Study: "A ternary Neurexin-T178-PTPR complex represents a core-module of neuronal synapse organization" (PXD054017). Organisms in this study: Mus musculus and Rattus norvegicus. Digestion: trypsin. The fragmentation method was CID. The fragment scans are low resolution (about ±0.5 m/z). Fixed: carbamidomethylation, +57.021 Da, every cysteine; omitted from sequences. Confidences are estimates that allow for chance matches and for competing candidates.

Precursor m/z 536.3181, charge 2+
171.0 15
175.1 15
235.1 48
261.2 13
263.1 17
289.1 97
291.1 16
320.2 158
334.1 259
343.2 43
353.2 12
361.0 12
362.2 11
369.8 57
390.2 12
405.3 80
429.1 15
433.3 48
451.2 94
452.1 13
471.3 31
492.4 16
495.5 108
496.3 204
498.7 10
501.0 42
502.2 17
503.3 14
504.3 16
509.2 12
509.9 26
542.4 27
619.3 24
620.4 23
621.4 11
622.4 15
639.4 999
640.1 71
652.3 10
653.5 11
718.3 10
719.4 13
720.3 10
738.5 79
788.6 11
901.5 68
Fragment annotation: 639.4 y6 | 334.1 b3 | 320.2 y6^2 | 451.2 y8^2 | 405.3 a4 | 738.5 y7 | 901.5 y8 | 369.8 y7^2 | 433.3 b4 | 343.2 y3 | 501.0 y9^2 | 471.3 y4 | 542.4 y5
Possible sequences:
#1 AVYVPAKPAR [0.99]
Modifications: none
Molecular formula: C50H82N14O12
Calculated monoisotopic mass: 1070.6237 Da
Mass error: -1.9 ppm
Bond coverage: 7 of 9
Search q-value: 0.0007